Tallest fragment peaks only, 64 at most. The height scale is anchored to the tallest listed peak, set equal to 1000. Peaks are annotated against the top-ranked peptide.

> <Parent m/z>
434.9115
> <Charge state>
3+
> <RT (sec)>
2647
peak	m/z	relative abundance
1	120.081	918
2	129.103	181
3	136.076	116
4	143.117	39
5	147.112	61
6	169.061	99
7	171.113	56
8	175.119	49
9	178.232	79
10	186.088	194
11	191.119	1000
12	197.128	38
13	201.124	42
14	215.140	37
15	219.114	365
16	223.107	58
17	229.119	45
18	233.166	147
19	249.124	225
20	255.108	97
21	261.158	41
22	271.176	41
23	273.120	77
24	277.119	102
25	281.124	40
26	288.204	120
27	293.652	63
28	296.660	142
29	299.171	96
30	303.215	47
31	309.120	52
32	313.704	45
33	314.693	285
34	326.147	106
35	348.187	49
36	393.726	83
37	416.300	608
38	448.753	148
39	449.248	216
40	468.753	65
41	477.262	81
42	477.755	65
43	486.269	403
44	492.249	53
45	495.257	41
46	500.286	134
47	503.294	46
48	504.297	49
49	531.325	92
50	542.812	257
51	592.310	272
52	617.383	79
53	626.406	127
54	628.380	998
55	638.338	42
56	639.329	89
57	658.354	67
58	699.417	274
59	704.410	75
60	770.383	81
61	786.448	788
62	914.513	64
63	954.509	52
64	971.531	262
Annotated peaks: 147.112 y1+; 303.215 y2+; 416.300 y3+; 531.325 y4+; 628.380 y5+; 314.693 y5++; 699.417 y6+; 786.448 y7+; 393.726 y7++; 914.513 y8+; 971.531 y9+; 486.269 y9++; 542.812 y10++; 219.114 b2+; 129.103 y1-H2O+; 448.753 y8-H2O++; 449.248 y8-NH3++; 954.509 y9-NH3+; 477.262 y9-H2O++; 477.755 y9-NH3++; 191.119 a2+; 143.117 internal-IG-CO; 171.113 internal-IG; 186.088 internal-GQ; 201.124 internal-DI-CO; 229.119 internal-DI; 233.166 internal-FI-CO; 255.108 internal-GQS-H2O; 261.158 internal-FI; 273.120 internal-GQS; 299.171 internal-IGQ; 120.081 Imm-F
Proposed peptide: AFIGQSAPDIRK
Posterior probability: 99%
Molecular formula: C58H95N17O17
Precursor error: +2.7 ppm
Protein: LOC72520 protein (LOC72520, Q811J2)
Location: 444-455
Taxon: Mus musculus
Observed mass: 1301.713 Da
Peptide ends: one end was not made by the enzyme
Stretches of unproven order: A1-F2

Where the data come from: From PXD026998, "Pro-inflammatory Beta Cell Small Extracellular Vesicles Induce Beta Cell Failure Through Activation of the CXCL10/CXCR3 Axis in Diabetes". The origin of the sample is Mus musculus. Experimental condition: strain: MIN6; material: small extracellular vesicles from beta cells. The peptides come from proteins digested with trypsin. Peptides were fragmented with HCD and the spectra were recorded on Orbitrap Fusion Lumos.